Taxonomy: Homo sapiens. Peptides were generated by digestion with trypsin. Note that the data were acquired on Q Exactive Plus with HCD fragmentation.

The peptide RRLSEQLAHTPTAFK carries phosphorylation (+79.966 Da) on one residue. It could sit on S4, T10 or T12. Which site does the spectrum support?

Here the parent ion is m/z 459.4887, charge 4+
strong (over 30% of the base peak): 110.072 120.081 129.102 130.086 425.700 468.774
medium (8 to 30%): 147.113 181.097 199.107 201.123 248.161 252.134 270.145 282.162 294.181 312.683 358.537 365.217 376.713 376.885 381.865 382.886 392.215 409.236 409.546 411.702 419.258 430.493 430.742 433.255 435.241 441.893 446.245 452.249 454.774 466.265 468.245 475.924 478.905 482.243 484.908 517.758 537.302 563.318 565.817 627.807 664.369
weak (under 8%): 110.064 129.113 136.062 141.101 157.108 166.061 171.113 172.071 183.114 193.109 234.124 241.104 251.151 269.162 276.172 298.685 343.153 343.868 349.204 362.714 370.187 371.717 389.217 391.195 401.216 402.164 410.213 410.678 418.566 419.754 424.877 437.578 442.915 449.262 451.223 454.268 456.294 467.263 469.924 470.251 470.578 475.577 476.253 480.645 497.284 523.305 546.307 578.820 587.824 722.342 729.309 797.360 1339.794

Site assignment: S4 (RRLS(ph)EQLAHTPTAFK). ion(s): b6^2 at 425.700, b7^2 at 482.243 and b8^2 at 517.758 | fits: S4 | does not fit: T10. Placement on S4 fits b6^2 at 425.700, b7^2 at 482.243 and y5 at 563.318; placement on T12 does not.

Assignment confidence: 99%
Peak labels:
mz,ion
110.072,imm(H)
120.081,imm(F)
129.102,y1-H2O
129.113,a1
130.086,y1-NH3
147.113,y1
157.108,b2^2
171.113,internal-TP-CO
181.097,internal-TP-H2O
183.114,y3^2
199.107,internal-TP
248.161,b4-H3PO4^2
252.134,internal-PTA-H2O
270.145,internal-PTA
276.172,y2-H2O
282.162,y5^2
294.181,y2
312.683,b5-H3PO4^2
365.217,y3
376.713,b6-H3PO4^2
391.195,b9^3
392.215,y7-H2O^2
401.216,y7^2
424.877,b10^3
425.700,b6^2
433.255,b7-H3PO4^2
466.265,y4
468.774,b8-H3PO4^2
482.243,b7^2
517.758,b8^2
537.302,b9-H3PO4^2
563.318,y5
587.824,b10-H3PO4^2
627.807,b10-H2O^2
664.369,y6
722.342,b5